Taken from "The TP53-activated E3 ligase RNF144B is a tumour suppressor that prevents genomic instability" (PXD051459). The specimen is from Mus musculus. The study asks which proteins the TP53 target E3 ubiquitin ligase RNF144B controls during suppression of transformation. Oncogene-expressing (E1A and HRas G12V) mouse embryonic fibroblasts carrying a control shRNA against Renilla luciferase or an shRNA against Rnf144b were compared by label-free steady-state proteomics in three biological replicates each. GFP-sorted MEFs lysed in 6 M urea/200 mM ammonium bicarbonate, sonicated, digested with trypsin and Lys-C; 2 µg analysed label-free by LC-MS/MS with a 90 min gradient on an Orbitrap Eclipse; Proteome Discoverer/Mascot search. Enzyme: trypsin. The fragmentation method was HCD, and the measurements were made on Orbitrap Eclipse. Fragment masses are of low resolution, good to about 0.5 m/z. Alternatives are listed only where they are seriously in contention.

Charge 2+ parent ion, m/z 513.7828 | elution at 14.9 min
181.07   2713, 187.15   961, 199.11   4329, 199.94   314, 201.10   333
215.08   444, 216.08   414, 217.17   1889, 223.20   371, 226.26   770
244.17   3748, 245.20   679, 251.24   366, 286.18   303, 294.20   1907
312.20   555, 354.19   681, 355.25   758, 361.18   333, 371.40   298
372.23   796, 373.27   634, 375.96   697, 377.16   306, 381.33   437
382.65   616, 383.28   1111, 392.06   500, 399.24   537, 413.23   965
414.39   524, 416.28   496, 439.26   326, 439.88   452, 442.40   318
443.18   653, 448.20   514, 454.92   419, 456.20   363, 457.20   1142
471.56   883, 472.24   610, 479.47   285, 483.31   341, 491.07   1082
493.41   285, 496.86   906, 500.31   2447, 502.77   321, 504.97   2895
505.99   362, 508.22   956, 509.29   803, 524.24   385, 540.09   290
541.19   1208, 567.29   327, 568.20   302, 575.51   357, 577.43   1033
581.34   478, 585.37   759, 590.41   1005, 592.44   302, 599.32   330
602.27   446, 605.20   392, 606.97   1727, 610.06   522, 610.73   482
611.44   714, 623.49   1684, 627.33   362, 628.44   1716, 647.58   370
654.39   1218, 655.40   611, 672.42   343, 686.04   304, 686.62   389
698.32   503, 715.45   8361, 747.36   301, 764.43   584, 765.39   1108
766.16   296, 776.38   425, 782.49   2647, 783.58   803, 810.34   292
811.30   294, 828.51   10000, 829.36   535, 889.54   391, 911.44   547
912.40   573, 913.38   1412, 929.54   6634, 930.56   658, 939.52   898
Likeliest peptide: PTLSQGAQPK - 0.99
Mods: none | Explained intensity: 50% | Backbone bonds with an ion: 7 of 9 | Species: Mus musculus
Marked peaks: {"828.51": "y8", "715.45": "y7", "929.54": "y9", "199.11": "b2", "244.17": "y2", "504.97": "p-H2O 2+", "181.07": "b2-H2O", "500.31": "y5", "294.20": "b3-H2O", "628.44": "y6", "765.39": "b8-H2O", "372.23": "y3", "355.25": "y3-NH3", "930.56": "y9 isotope", "312.20": "b3", "399.24": "b4", "829.36": "y8 isotope", "381.33": "b4-H2O", "483.31": "y5-NH3", "567.29": "b6-NH3"}